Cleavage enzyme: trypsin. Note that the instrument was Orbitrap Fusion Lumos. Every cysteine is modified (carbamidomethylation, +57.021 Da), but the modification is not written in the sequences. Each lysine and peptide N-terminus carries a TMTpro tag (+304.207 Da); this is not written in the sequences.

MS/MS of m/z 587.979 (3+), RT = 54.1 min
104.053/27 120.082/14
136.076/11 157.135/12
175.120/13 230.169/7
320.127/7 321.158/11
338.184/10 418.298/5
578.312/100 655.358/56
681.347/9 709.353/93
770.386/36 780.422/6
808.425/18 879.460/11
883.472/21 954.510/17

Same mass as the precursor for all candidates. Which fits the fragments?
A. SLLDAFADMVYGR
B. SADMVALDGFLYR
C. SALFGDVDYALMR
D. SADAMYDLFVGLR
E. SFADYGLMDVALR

B; SADMVALDGFLYR. b and y ions that find a matching peak: 1 for A, 10 for B, 1 for C, 2 for D and 1 for E.

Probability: 0.99
Fragment ions:
- immonium M, 104.053
- immonium F, 120.082
- immonium Y, 136.076
- y1, 175.120
- int. DGF, 320.127
- y2-NH3, 321.158
- y2, 338.184
- b3, 578.312
- y5, 655.358
- b4, 709.353
- y6, 770.386
- b5, 808.425
- b6, 879.460
- y7, 883.472
- y8, 954.510